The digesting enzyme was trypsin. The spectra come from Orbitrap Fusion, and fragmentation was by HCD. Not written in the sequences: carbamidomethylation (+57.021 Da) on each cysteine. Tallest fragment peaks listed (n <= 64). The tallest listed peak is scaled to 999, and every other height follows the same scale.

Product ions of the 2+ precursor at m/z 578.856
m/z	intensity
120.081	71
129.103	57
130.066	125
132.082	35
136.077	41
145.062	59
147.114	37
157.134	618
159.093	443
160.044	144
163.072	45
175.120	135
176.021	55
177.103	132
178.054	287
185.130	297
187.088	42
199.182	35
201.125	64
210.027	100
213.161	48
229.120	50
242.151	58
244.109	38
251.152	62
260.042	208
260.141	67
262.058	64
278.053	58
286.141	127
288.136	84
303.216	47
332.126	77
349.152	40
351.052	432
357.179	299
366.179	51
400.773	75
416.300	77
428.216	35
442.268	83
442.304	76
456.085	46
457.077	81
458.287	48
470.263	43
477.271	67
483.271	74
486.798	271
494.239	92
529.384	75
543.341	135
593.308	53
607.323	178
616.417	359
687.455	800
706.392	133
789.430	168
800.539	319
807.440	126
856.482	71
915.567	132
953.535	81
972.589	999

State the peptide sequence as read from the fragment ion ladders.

The neutral mass of the precursor (m/z 578.856, 2+) is 1155.697 Da.

For the y series, read from the C-terminus and start from water plus a proton (19.018):
y1 175.120: +156.102 = R
y2 303.216: +128.096 = K
y3 416.300: +113.084 = L/I
y4 529.384: +113.084 = L/I
y5 616.417: +87.033 = S
y6 687.455: +71.038 = A
y7 800.539: +113.084 = L/I
y8 915.567: +115.028 = D
y9 972.589: +57.022 = G
Step from the final y ion to the whole peptide (MH+): 184.12 = a gap that fits A + L/I (order open)

From the N-terminus, the b series, with one proton (1.007) as its origin:
b2 185.130: +184.123 = a gap that fits A + L/I (order open)
b3 242.151: +57.021 = G
b4 357.179: +115.028 = D
b5 470.263: +113.084 = L/I

Putting the steps together: <gap 184.123>GDLASLLKR. This is not a full sequence. I and L are not distinguished.

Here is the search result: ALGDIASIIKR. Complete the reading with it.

184.123: AL, 184.121 by calculation
Total: 1155.698 Da calculated, 1155.697 Da from the precursor.

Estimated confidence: confident
Fragment assignments:
157.13 a2
175.12 y1
185.13 b2
201.13 internal SI
229.12 internal DI
242.15 b3
286.14 internal LGD
303.22 y2
357.18 b4
400.77 y7 2+
416.30 y3
442.27 a5
442.30 internal SIIK
458.29 y8 2+
470.26 b5
486.80 y9 2+
529.38 y4
543.34 y10 2+
616.42 y5
687.46 y6
800.54 y7
915.57 y8
972.59 y9